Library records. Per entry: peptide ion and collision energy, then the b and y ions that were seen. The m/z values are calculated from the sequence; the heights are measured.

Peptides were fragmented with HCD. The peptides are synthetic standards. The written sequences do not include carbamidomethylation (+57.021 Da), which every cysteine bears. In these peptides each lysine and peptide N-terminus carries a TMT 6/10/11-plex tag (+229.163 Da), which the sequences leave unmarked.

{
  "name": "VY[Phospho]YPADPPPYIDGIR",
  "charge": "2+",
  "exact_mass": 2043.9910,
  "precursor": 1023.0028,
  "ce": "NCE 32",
  "moz": [175.119,329.239,345.224,572.268,735.332,833.452,903.422,930.504,1018.448,1027.557,1310.674],
  "int": [30,80,190,80,110,20,40,20,770,1000,20],
  "label": ["y1","b1","y3","b2","b3","y7","b5","y8","b6","y9","y12"]
}

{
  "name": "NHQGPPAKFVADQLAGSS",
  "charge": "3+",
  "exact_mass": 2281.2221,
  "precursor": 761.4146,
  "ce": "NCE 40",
  "moz": [106.050,193.082,241.140,250.103,305.169,321.140,333.680,344.213,382.206,430.732,434.225,466.251,481.272,609.331,644.880,666.352,718.414,763.405,767.948,803.467,860.980,925.010,931.495,981.552],
  "int": [80,150,60,20,280,30,610,300,260,20,20,50,600,390,350,540,330,50,220,130,1000,310,50,50],
  "label": ["y1","y2","b2^2","y3","b3^2","y4","b4^2","b1","b5^2","b6^2","y5","b7^2","b2","b3","b8^2","b4","b9^2","b5","b10^2","b11^2","b12^2","b13^2","b7","b14^2"]
}

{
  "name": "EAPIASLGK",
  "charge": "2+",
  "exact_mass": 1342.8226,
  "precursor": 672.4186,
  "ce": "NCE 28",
  "moz": [359.213,376.276,430.250,433.297,457.797,493.316,527.303,546.381,633.413,640.387,704.450,711.424,798.456,817.534,911.540,914.587,968.561,985.624],
  "int": [640,110,1000,270,50,40,60,120,260,190,300,190,90,50,60,720,30,260],
  "label": ["b1","y1","b2","y2","y7^2","y8^2","b3","y3","y4","b4","y5","b5","b6","y6","b7","y7","b8","y8"]
}

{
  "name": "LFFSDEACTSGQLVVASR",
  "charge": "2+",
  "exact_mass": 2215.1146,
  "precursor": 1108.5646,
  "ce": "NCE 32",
  "moz": [175.119,262.151,333.188,343.254,432.257,490.323,531.325,637.391,644.409,724.423,829.489,839.450,916.521,968.493,1017.569,1039.530,1177.599,1199.560,1248.636,1300.608,1377.679,1492.706,1579.738,1685.804,1726.807],
  "int": [240,100,290,1000,280,790,170,430,120,200,130,760,170,330,140,240,210,170,230,80,400,60,120,60,80],
  "label": ["y1","y2","y3","b1","y4","b2","y5","b3","y6","b4","y8","b5","y9","b6","y10","b7","y11","b8","y12","b9","y13","y14","y15","b13","y16"]
}

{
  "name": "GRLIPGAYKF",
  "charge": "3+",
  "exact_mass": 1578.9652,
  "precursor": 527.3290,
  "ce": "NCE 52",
  "moz": [166.086,222.150,278.692,287.192,335.234,383.760,412.271,443.293,447.790,523.344,556.377,669.461,686.407,757.445,814.466,823.535,894.572,911.519],
  "int": [51,1000,68,254,68,34,102,390,17,254,136,102,136,34,136,153,51,68],
  "label": ["y1","b2^2","b3^2","b1","b4^2","b5^2","b6^2","b2","b7^2","y2","b3","b4","y3","y4","y5","b6","b7","y6"]
}

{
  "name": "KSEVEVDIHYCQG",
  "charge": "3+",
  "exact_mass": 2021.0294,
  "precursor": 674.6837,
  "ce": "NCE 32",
  "moz": [204.098,294.218,364.129,402.255,451.789,516.310,527.192,565.845,623.358,664.251,679.900,748.430,777.335,829.961,1245.709,1358.793],
  "int": [40,10,60,40,30,90,20,40,1000,30,430,90,20,20,50,30],
  "label": ["y2","b1^2","y3","b3^2","b4^2","b5^2","y4","b6^2","b7^2","y5","b8^2","b9^2","y6","b10^2","b7","b8"]
}

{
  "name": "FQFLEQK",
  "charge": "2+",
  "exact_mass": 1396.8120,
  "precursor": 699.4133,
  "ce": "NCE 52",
  "moz": [376.276,377.239,504.334,505.297,633.377,652.366,746.461,765.450,893.529,894.492],
  "int": [220,1000,110,830,60,190,10,40,10,20],
  "label": ["y1","b1","y2","b2","y3","b3","y4","b4","y5","b5"]
}

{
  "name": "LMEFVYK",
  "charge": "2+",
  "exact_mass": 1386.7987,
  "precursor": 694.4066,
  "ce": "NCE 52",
  "moz": [343.254,376.276,474.295,539.339,603.337,638.407,750.406,785.476,849.474],
  "int": [1000,280,410,170,580,30,120,20,10],
  "label": ["b1","y1","b2","y2","b3","y3","b4","y4","b5"]
}

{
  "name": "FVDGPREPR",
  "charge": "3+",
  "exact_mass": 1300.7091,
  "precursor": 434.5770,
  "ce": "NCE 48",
  "moz": [175.119,272.172,327.688,356.198,377.239,401.214,451.258,476.307,591.334,648.355],
  "int": [650,1000,10,130,350,40,20,100,130,40],
  "label": ["y1","y2","y5^2","y6^2","b1","y3","b6^2","b2","b3","b4"]
}

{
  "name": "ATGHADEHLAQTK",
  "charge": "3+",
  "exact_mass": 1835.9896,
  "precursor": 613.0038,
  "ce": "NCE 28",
  "moz": [376.276,456.225,463.785,477.323,524.754,528.306,581.296,605.382,616.815,676.419,680.844,782.399,789.503,911.442],
  "int": [100,80,150,320,1000,170,650,300,480,830,190,320,200,160],
  "label": ["y1","b7^2","y6^2","y2","b8^2","y7^2","b9^2","y3","b10^2","y4","b11^2","b6","y5","b7"]
}

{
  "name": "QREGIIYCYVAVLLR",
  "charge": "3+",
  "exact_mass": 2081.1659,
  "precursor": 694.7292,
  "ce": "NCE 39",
  "moz": [175.119,257.669,288.203,322.190,350.701,358.229,401.287,407.243,463.785,500.355,514.330,545.316,571.393,625.332,643.372,670.461,700.394,706.863,756.398,791.916,813.478,833.524,841.450,926.562,993.555,1089.625,1156.618,1249.656,1269.702,1412.719,1439.808],
  "int": [1000,70,120,70,260,80,170,290,370,220,50,250,630,580,30,490,70,520,460,350,270,540,90,190,520,100,380,50,90,50,60],
  "label": ["y1","b2^2","y2","b3^2","b4^2","b1","y3","b5^2","b6^2","y4","b2","b7^2","y5","b8^2","b3","y6","b4","b9^2","b10^2","b11^2","b5","y7","b12^2","b6","y8","b7","y9","b8","y10","b9","y12"]
}

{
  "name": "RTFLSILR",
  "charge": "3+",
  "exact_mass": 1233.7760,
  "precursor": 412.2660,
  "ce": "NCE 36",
  "moz": [175.119,193.639,201.147,244.163,244.663,288.203,317.697,374.239,374.739,401.287,417.755,474.297,487.319,488.319,530.839,601.403,634.387,747.471,748.472,834.503,849.519,947.588],
  "int": [750,130,30,80,20,230,70,80,30,200,580,210,10,1000,90,300,30,30,140,180,120,50],
  "label": ["y1","b1^2","y3^2","b2^2","y4^2","y2","b3^2","b4^2","y6^2","y3","b5^2","b6^2","b2","y4","b7^2","y5","b3","b4","y6","b5","y7","b6"]
}